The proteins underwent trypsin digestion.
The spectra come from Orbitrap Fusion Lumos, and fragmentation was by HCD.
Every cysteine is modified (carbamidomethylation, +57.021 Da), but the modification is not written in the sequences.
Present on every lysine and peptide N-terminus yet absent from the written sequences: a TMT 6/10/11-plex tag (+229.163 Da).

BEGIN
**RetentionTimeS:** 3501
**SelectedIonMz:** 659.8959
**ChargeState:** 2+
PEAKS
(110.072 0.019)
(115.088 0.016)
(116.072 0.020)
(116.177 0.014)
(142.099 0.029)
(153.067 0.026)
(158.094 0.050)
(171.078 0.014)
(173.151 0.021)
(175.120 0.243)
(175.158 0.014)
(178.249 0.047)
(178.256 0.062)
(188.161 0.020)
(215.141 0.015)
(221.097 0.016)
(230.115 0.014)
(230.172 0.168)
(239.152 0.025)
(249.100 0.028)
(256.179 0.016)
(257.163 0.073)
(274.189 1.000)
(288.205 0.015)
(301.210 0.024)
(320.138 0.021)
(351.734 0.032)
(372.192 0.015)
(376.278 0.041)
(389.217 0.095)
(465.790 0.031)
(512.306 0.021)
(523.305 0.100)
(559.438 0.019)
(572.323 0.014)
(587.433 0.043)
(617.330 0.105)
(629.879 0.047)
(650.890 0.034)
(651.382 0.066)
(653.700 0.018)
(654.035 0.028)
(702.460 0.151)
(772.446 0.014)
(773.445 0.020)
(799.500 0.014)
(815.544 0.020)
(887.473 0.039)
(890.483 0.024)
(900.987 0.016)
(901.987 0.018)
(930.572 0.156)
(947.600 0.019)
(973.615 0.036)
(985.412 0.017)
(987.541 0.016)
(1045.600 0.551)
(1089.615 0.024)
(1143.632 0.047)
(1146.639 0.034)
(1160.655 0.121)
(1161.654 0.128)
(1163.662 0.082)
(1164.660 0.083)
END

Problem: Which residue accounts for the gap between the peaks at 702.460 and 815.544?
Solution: The difference is 113.084, which corresponds to leucine or isoleucine (L/I), residue mass 113.084.

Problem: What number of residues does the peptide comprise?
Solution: Number of residues: 7.

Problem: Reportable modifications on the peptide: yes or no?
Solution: No reportable modification.

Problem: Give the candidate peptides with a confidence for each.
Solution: KDIDDVR
Reliability: 99%

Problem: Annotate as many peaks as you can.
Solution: {"175.120": "y1", "274.189": "y2", "389.217": "y3", "617.330": "y5", "587.433": "b1", "702.460": "b2", "815.544": "b3", "930.572": "b4", "465.790": "b4++", "1045.600": "b5", "523.305": "b5++", "158.094": "y1-NH3", "256.179": "y2-H2O", "257.163": "y2-NH3", "372.192": "y3-NH3", "559.438": "a1", "650.890": "parent-H2O++", "651.382": "parent-NH3++", "230.172": "cleaved tag"}

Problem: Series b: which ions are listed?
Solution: b1, b2, b3, b4 and b5.

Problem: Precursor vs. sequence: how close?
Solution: By calculation the m/z is 659.8902, which means an error of +8.7 ppm.